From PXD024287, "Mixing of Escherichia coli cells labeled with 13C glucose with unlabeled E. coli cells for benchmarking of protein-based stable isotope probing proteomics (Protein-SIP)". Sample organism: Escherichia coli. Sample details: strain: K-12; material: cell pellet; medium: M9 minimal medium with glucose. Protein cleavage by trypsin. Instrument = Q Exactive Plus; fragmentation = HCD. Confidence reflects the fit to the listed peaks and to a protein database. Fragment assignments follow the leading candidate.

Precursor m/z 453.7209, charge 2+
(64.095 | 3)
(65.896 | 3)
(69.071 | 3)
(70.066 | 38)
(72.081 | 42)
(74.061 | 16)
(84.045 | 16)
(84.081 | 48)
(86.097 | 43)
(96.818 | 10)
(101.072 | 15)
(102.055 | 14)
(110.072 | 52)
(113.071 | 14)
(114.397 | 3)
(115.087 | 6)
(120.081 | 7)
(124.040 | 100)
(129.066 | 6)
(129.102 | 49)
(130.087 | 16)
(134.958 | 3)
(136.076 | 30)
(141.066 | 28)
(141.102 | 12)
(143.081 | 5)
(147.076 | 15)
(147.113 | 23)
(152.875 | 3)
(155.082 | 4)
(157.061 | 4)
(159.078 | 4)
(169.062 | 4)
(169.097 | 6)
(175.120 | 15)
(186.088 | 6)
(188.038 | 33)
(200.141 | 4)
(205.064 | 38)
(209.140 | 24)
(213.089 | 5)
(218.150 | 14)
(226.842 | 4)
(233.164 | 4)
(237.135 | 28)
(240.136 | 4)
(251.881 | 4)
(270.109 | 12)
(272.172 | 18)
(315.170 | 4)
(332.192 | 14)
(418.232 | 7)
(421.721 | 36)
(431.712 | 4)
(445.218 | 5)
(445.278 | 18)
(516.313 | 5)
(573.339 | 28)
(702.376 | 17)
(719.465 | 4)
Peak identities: {"imm E-H2O": 84.045, "imm K-NH3": 84.081, "imm L/I": 86.097, "imm E": 102.055, "y1-H2O": 129.102, "y1-NH3": 130.087, "b2-CH4SO": 141.066, "y1": 147.113, "y2-H2O": 200.141, "b2": 205.064, "y2": 218.150, "b3-CH4SO": 270.109, "y3-NH3": 315.170, "y3": 332.192, "parent-CH4SO²⁺": 421.721, "y4": 445.278, "y5": 516.313, "y6": 573.339, "y7": 702.376}
Call: GM[+15.9949]EGAINAK (near certain, 99%)
Modified residues: oxidation on M2
Chemical formula: C36H63N11O14S
Calculated monoisotopic mass: 905.4277 Da
Intensity explained: 43%
Bonds covered: 7 of 8
Protein match: Isocitrate dehydrogenase [NADP] (icd, P08200)
Residues: 379-387
Measured neutral mass: 905.427 Da